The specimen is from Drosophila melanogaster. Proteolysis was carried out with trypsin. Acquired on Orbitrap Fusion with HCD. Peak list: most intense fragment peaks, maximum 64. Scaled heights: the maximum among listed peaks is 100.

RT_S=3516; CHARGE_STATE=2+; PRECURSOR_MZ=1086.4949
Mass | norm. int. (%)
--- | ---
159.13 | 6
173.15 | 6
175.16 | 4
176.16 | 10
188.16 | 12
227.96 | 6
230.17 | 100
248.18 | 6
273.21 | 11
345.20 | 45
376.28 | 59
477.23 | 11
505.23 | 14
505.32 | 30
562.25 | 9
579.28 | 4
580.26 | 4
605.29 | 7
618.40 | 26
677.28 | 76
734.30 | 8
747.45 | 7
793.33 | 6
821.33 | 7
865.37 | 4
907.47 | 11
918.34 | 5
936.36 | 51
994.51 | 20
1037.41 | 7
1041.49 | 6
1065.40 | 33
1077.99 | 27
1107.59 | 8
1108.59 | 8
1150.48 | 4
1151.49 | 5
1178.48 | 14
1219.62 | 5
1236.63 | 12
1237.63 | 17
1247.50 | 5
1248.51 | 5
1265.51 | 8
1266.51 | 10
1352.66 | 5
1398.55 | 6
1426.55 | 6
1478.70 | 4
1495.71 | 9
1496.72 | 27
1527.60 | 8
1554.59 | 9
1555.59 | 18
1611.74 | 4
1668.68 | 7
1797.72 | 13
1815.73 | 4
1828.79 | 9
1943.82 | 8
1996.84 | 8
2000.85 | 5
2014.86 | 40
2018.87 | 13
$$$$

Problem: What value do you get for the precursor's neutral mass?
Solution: The neutral mass is 2170.975 Da, from (m/z − 1.00728) × 2.

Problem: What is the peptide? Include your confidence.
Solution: [TMT6plex]-DC[Carbamidomethyl]GDGSDELSC[Carbamidomethyl]ELEK[TMT6plex] (confidence 99%)

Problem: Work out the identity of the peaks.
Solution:
230.17  whole tag
345.20  b1
376.28  y1
477.23  a2
505.23  b2
505.32  y2
562.25  b3
618.40  y3
677.28  b4
734.30  b5
747.45  y4
793.33  a6
821.33  b6
907.47  y5
918.34  b7-H2O
936.36  b7
994.51  y6
1037.41  a8
1065.40  b8
1077.99  precursor-NH3(2+)
1107.59  y7
1108.59  y7 iso1
1150.48  a9
1151.49  a9 iso1
1178.48  b9
1236.63  y8
1237.63  y8 iso1
1247.50  b10-H2O
1248.51  b10-H2O iso1
1265.51  b10
1266.51  b10 iso1
1495.71  y11
1554.59  b12

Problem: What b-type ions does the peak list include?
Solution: b1, b2, b3, b4, b5, b6, b7, b8, b9, b10 and b12.

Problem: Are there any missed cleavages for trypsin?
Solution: Count: 0.

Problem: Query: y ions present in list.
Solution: y1, y2, y3, y4, y5, y6, y7, y8 and y11.